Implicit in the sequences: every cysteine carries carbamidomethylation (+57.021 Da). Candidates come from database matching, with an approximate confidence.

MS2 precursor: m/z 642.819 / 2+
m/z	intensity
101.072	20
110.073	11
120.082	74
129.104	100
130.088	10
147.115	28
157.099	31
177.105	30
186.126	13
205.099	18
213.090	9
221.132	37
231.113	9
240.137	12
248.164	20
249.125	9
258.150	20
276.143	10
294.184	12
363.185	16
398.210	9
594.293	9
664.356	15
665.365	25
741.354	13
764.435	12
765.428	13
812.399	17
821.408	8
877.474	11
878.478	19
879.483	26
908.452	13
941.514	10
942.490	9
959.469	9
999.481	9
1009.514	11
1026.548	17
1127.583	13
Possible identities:
- GFATSSDVIEMK, probability 0.75
- another sequence or form, probability 0.25
Identified fragments: 147.115 [y1], 821.408 [y7], 908.452 [y8], 205.099 [b2], 129.104 [y1-H2O], 130.088 [y1-NH3], 177.105 [a2], 120.082 [imm F]

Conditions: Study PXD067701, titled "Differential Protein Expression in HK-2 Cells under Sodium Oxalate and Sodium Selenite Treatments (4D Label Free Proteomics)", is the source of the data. This one is from Homo sapiens. Conditions of this sample: strain: HK-2; material: cells. The proteins had been digested by trypsin. Peptides were fragmented with HCD and the spectra were recorded on Q Exactive.